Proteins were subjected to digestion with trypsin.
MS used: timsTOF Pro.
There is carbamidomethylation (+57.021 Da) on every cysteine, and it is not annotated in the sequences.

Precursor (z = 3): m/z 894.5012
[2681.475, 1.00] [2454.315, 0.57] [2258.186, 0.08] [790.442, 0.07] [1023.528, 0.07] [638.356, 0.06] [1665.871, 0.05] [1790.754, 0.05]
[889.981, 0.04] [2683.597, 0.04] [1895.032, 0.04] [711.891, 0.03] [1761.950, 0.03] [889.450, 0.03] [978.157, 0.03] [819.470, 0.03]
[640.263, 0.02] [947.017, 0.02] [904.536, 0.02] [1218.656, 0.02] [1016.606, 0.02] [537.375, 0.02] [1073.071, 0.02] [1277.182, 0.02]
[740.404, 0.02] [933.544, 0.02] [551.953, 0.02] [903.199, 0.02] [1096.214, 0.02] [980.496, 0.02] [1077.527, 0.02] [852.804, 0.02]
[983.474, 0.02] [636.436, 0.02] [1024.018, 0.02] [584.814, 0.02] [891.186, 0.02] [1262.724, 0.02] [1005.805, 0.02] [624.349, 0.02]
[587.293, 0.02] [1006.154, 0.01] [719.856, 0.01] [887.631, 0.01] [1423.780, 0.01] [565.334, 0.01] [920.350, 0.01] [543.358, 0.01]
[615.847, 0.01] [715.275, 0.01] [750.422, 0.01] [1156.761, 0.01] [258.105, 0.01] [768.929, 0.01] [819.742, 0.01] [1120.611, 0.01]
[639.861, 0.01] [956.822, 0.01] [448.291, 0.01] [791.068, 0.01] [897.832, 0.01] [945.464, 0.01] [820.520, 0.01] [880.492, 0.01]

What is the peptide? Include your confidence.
{"KVPVLVGTTNHEFGWILPQALFSK": 0.99}

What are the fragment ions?
* 448.291 = b9 2+
* 537.375 = b5
* 565.334 = y5
* 636.436 = b6
* 638.356 = b12 2+
* 711.891 = b13 2+
* 740.404 = b14 2+
* 790.442 = y7
* 889.981 = b16 2+
* 1016.606 = y9
* 1023.528 = y18 2+
* 1073.071 = y19 2+
* 1120.611 = y20-H2O 2+
* 1218.656 = y22-H2O 2+
* 1277.182 = y23 2+
* 1665.871 = b15
* 1761.950 = b16-NH3
* 2258.186 = y20
* 2454.315 = y22
* 2681.475 = precursor